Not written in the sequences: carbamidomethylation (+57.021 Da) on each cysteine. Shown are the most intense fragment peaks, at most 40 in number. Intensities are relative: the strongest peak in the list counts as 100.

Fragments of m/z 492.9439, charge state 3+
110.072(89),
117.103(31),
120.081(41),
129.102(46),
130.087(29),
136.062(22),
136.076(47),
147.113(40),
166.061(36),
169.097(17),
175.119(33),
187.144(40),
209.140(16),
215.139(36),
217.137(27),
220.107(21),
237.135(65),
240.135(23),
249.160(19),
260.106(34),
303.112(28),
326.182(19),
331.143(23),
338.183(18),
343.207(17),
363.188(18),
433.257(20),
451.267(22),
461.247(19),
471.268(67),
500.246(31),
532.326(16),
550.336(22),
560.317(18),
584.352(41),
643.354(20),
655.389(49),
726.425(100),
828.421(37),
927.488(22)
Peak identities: 147.113: y1 +K, 363.188: y3 +SE, 500.246: y4 +H, 828.421: y7 +SLQ, 927.488: y8 +V, 237.135: b2 +VH, 338.183: b3 +T, 451.267: b4 +L, 550.336: b5 +V, 129.102: y1-H2O, 130.087: y1-NH3, 433.257: b4-H2O, 532.326: b5-H2O, 209.140: a2, 110.072: immonium H
Best candidate: VHTLVVSLQHSEK
Certainty: 0.99
Formula: C65H109N19O20
Precursor error: +0.2 ppm
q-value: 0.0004

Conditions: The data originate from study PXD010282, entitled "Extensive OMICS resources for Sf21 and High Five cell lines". The study's record names Spodoptera frugiperda and Trichoplusia ni. Protease for the digest: trypsin. These are deconvoluted peaks, so an ion of higher charge, the precursor included, can appear at its 1+ m/z.